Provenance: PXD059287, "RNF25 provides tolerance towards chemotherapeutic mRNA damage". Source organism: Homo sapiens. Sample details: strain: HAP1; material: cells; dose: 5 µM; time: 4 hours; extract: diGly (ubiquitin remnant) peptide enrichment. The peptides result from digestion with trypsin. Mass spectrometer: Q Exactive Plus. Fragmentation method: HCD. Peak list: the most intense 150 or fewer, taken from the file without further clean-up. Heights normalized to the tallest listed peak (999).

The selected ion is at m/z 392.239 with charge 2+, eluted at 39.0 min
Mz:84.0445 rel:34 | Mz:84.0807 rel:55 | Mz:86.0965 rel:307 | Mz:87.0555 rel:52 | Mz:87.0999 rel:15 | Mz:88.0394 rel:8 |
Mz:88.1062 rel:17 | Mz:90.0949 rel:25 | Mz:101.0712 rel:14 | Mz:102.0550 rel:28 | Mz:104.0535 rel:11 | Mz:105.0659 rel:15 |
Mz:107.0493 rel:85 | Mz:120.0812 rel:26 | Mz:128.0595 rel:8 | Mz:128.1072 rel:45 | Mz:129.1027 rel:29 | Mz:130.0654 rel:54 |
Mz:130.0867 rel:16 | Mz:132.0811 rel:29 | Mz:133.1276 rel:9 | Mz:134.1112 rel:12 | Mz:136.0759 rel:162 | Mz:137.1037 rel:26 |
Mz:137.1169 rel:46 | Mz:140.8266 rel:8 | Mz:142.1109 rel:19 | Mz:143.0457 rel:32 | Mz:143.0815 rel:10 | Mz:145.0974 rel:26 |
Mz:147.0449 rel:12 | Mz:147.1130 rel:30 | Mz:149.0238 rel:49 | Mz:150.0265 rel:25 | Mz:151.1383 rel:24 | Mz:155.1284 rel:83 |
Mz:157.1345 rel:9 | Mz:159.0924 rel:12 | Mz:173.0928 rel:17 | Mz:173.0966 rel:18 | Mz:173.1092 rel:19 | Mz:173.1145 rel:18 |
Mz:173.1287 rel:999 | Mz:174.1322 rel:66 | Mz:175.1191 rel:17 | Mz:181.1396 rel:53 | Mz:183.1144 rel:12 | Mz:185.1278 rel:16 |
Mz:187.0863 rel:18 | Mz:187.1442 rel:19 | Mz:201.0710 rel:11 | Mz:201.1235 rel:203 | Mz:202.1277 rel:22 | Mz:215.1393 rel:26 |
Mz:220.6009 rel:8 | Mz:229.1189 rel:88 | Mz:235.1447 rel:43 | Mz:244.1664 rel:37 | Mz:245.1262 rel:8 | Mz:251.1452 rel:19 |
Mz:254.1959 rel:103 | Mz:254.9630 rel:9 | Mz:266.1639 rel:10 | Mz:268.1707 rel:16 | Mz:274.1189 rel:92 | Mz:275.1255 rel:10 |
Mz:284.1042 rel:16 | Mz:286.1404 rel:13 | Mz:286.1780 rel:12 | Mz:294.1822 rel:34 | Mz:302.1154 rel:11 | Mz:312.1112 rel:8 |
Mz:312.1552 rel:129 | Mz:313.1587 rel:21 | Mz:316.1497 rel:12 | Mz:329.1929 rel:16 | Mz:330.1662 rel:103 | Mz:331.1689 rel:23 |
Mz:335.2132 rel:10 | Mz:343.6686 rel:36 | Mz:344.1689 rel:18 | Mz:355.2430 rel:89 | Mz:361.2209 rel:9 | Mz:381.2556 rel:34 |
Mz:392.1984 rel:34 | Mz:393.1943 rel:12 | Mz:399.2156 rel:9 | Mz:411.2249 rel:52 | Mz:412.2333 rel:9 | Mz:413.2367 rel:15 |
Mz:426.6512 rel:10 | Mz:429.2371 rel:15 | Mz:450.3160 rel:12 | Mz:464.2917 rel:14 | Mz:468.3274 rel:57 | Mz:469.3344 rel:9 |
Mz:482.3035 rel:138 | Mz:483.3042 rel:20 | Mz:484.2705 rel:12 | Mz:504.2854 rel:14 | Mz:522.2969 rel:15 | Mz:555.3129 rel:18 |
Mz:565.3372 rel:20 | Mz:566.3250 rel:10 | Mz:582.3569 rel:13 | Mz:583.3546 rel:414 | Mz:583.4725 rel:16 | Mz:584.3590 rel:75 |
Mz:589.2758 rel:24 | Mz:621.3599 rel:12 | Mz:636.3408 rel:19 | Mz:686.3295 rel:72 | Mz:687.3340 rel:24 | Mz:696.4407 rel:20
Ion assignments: y1 +K(+8) (155.13), y2 +V (254.20), y3 +T (355.24), y4 +L (468.33), y5 +D (583.35), y6 +I (696.44), b2 +SI (201.12), b3 +D (316.15), b4 +L (429.24), y1-18 (137.12), y4-18 (450.32), y5-17 (566.33), b2-18 (183.11), b4-18 (411.22), a2 (173.13), int LT-28 (187.14), int LT (215.14), int ID (229.12), int DLT-18 (312.16), int DLT (330.17), imm. L/I (86.10), imm. D (88.04), imm. L/I iso1 (87.10), a2 iso1 (174.13), b2 iso1 (202.13), int DLT-18 iso1 (313.16), int DLT iso1 (331.17), y4 iso1 (469.33), y5 iso1 (584.36)
ID: SIDLTVK(+8)
Conf.: probable
Other contenders: SLDLTVK(+8), outside chance
Modified residues: a heavy SILAC label on K7
Chemical formula: C28[13C]6H62N6[15N]2O12
Calculated monoisotopic mass: 782.4629 Da
Matched intensity: 58%
Cleavages seen: 6 of 6
Residues whose order the peaks leave open: none